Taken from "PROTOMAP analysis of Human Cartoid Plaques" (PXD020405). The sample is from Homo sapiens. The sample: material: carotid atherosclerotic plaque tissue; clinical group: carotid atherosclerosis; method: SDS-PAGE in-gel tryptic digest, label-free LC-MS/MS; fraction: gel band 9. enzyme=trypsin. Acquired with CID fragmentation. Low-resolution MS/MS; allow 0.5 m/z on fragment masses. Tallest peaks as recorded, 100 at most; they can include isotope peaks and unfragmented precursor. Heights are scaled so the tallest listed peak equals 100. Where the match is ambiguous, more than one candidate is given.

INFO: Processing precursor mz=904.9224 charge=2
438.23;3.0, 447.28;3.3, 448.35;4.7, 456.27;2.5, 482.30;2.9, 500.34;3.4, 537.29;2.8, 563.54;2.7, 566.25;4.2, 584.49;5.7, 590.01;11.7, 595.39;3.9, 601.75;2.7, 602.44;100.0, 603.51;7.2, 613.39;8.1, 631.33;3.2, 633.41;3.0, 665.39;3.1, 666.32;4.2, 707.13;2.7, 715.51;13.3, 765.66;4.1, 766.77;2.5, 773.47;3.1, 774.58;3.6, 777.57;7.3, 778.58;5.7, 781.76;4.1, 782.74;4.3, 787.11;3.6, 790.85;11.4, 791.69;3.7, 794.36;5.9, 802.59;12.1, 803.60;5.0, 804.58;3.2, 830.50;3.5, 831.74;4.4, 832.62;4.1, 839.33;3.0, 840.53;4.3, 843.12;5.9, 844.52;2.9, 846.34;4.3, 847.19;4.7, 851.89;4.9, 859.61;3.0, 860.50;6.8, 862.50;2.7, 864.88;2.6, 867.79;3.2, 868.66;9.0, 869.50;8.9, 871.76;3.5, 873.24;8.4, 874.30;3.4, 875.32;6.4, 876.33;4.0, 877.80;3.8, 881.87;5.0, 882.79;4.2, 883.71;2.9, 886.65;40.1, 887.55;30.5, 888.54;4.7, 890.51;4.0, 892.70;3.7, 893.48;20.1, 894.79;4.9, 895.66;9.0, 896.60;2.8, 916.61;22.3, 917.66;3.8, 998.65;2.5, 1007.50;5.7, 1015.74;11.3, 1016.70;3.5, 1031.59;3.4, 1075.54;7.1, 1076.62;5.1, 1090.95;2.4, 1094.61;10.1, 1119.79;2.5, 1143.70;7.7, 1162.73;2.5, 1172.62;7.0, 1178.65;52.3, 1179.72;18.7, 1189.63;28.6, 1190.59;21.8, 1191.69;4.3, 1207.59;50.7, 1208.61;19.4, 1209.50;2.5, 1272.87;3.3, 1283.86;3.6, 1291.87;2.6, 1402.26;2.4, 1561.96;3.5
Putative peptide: EVQ(deam)C(cam)LRDELQMMQK (very weak); or EVQC(cam)LRDELQ(deam)MMQK (very weak)
Positional isomers that this scan does not fully resolve.
Neutral mass: 1807.830 Da
What each peak is (first sequence): {"537.29": "y4", "665.39": "y5", "1178.65": "y9", "590.01": "y9^2", "790.85": "y12^2", "631.33": "b5", "1031.59": "b8", "890.51": "y7-NH3", "613.39": "b5-H2O", "895.66": "precursor-H2O^2", "1179.72": "y9+i"}